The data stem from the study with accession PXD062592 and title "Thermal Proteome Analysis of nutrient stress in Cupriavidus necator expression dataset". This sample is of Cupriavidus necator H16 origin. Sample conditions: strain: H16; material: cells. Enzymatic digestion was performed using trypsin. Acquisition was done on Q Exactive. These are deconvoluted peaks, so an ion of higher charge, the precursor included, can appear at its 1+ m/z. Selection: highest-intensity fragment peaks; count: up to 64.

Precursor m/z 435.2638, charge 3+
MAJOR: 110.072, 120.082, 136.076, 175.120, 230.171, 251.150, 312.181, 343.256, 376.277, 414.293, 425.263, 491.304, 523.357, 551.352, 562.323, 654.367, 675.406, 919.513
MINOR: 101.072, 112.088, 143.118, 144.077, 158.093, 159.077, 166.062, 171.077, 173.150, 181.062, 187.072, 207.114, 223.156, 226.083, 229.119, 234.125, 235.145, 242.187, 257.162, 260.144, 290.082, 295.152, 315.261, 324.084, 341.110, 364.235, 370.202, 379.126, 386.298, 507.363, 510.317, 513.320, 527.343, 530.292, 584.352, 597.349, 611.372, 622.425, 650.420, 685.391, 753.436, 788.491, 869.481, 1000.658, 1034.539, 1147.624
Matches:
1) [TMT6plex]-IAHVYDK[TMT6plex], 99%
Modified residues: a TMT 6/10/11-plex tag on the N-terminus and a TMT 6/10/11-plex tag on K7 | Chemical formula: C55[13C]8H100N12[15N]2O15 | Theoretical neutral mass: 1302.7702 Da | Source protein: ABC transporter permease (H16_A2257, Q0K9G7) | Organism: Cupriavidus necator | Order not shown by the fragments: none
Matched peaks: 110.07 (imm(H)), 136.08 (imm(Y)), 230.17 (cleaved tag), 315.26 (a1), 343.26 (b1), 376.28 (y1), 386.30 (a2), 414.29 (b2), 491.30 (y2), 523.36 (a3), 551.35 (b3), 622.43 (a4), 650.42 (b4), 654.37 (y3), 753.44 (y4)